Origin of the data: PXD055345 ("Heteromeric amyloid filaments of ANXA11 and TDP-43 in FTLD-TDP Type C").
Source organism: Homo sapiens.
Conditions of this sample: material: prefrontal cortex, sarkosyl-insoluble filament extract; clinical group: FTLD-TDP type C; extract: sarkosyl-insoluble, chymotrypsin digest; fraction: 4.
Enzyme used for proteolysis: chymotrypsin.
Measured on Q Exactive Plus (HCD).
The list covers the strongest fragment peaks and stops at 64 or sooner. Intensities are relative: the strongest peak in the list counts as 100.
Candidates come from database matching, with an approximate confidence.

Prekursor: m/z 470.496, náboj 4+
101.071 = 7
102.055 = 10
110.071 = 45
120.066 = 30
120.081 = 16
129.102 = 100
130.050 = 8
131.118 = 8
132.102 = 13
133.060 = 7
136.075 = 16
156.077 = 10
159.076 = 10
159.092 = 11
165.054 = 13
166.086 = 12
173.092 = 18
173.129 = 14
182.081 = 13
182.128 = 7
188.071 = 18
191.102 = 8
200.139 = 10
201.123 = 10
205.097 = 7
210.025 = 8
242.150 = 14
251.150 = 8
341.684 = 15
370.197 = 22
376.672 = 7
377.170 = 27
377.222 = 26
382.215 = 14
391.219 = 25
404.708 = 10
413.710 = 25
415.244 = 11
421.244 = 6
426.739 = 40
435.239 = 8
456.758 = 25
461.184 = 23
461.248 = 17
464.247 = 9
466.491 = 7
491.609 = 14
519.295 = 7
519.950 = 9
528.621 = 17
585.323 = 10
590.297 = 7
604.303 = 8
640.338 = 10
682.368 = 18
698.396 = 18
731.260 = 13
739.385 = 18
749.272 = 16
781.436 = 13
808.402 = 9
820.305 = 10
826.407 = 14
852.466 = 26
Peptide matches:
- QVHAGSAKAAVDAM[Oxidation]TRHL - low
Observed mass: 1877.955 Da
Peak identities:
ion	m/z
y1	132.10
y16 2+	826.41
b10 2+	461.25
y2-H2O	251.15
a1	101.07
a2	200.14
immonium H	110.07